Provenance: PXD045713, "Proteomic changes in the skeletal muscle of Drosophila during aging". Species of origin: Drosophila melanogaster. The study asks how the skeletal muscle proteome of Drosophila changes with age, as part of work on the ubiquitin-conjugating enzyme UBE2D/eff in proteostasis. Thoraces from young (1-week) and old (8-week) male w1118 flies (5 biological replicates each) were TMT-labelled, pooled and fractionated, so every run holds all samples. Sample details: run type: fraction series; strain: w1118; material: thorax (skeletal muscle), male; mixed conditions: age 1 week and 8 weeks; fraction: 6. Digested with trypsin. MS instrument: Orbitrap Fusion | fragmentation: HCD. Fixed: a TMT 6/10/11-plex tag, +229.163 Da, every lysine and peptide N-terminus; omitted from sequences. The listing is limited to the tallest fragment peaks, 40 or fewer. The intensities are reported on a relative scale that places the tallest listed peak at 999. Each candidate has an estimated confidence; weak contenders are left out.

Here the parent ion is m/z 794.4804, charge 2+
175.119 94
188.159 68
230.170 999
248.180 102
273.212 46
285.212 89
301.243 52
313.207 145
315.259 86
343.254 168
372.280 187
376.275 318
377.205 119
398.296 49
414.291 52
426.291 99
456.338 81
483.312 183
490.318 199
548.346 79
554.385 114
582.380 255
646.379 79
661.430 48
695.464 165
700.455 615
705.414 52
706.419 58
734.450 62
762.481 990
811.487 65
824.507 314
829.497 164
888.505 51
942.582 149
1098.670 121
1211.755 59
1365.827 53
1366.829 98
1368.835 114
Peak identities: cleaved tag 230.170; y1 376.275; b1 377.205; b2-CH4SO 426.291; b3-CH4SO 483.312; y2 490.318; b4-CH4SO 582.380; b4 646.379; b5-CH4SO 695.464; y4 700.455; precursor-CH4SO^2 762.481; y5-H2O 811.487; b6-CH4SO 824.507; y5 829.497; b6 888.505; y6 942.582; y8 1098.670; y9 1211.755
Interpretation: M(ox)IGVIEPINK, near certain
Modifications: oxidation on M1
Monoisotopic mass: 1586.9471 Da
Intensity explained: 72%
Species: Drosophila melanogaster
Observed mass: 1586.946 Da
Residues whose order the peaks leave open: G3-V4, P7-I8